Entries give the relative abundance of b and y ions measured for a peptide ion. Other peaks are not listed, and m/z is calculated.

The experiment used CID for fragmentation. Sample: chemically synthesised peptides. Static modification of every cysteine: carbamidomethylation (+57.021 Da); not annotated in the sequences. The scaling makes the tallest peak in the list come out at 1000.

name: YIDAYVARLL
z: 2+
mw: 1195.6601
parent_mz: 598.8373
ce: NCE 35
m_z: [245.19, 277.15, 367.73, 392.18, 401.29, 460.76, 463.22, 472.32, 476.75, 517.31, 533.29, 571.39, 626.28, 725.35, 734.46, 796.39, 805.49, 920.52, 952.49, 1065.57]
intensity: [180, 240, 20, 210, 350, 30, 300, 530, 650, 10, 1000, 690, 240, 260, 480, 150, 180, 840, 470, 180]
ann: ["y2", "b2", "y6^2", "b3", "y3", "y8^2", "b4", "y4", "b8^2", "y9^2", "b9^2", "y5", "b5", "b6", "y6", "b7", "y7", "y8", "b8", "b9"]

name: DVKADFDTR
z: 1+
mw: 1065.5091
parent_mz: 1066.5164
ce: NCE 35
m_z: [414.23, 529.26, 538.26, 653.29, 676.33, 724.33, 791.36, 852.42, 892.40, 951.49]
intensity: [10, 20, 340, 40, 30, 40, 50, 50, 50, 1000]
ann: ["b4", "b5", "y4", "y5", "b6", "y6", "b7", "y7", "b8", "y8"]

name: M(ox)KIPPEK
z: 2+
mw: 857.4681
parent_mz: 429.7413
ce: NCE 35
m_z: [147.11, 276.16, 356.69, 373.21, 389.22, 470.26, 486.27, 583.34, 711.44, 712.37]
intensity: [60, 270, 30, 110, 680, 1000, 50, 440, 30, 220]
ann: ["y1", "y2", "b6^2", "y3", "b3", "y4", "b4", "y5", "y6", "b6"]